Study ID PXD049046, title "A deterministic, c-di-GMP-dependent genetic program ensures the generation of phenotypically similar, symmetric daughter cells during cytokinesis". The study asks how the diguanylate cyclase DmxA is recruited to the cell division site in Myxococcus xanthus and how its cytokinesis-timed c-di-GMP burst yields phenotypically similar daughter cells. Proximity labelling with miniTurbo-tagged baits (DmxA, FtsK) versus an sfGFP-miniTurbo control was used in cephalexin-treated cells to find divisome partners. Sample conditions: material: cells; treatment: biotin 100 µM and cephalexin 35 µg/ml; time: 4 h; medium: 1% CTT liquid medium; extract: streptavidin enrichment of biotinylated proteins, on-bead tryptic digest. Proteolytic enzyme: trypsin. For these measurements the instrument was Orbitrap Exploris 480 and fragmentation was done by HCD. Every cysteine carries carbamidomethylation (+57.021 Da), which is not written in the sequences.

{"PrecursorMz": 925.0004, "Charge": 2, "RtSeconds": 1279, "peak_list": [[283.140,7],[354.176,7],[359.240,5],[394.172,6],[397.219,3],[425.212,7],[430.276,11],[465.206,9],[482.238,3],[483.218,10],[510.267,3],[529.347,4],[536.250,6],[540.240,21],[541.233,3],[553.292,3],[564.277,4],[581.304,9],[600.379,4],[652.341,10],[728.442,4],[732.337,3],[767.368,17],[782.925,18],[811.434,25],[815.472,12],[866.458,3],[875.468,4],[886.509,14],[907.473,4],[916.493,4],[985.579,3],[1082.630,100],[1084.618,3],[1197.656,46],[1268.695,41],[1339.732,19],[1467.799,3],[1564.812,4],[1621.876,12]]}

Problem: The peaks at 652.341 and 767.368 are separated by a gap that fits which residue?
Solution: The residue mass of aspartate (D) is 115.027, which matches the gap of 115.027.

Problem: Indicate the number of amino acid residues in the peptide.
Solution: The peptide is 19 residues long.

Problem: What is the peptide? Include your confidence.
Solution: VQGPQAADPVASQAVAIAR (prob. 99%)

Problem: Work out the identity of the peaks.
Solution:
| m/z | ion |
|---|---|
| 1082.630 | y11 |
| 1197.656 | y12 |
| 1268.695 | y13 |
| 811.434 | y17^2 |
| 1339.732 | y14 |
| 782.925 | y16^2 |
| 767.368 | b8 |
| 886.509 | y9 |
| 1621.876 | y17 |
| 815.472 | y8 |
| 430.276 | y4 |
| 652.341 | b7 |
| 483.218 | internal-PQAAD |
| 581.304 | b6 |
| 283.140 | internal-QGP |
| 354.176 | internal-GPQA |
| 359.240 | y3 |
| 916.493 | prec-NH3^2 |
| 529.347 | y5 |
| 600.379 | y6 |
| 564.277 | b6-NH3 |
| 875.468 | y18^2 |
| 728.442 | y7 |
| 866.458 | y18-H2O^2 |
| 985.579 | y10 |
| 510.267 | b5 |
| 1467.799 | y15 |

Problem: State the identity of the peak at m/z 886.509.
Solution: What appears at m/z 886.509 is y9, namely the last 9 residues (ASQAVAIAR), charge 1+.

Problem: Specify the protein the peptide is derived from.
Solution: Uncharacterized protein (BHS09_11690, A0A4Y6DDE8), residues 54 to 72.

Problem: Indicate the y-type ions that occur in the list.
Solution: y3, y4, y5, y6, y7, y8, y9, y10, y11, y12, y13, y14, y15, y16, y17 and y18.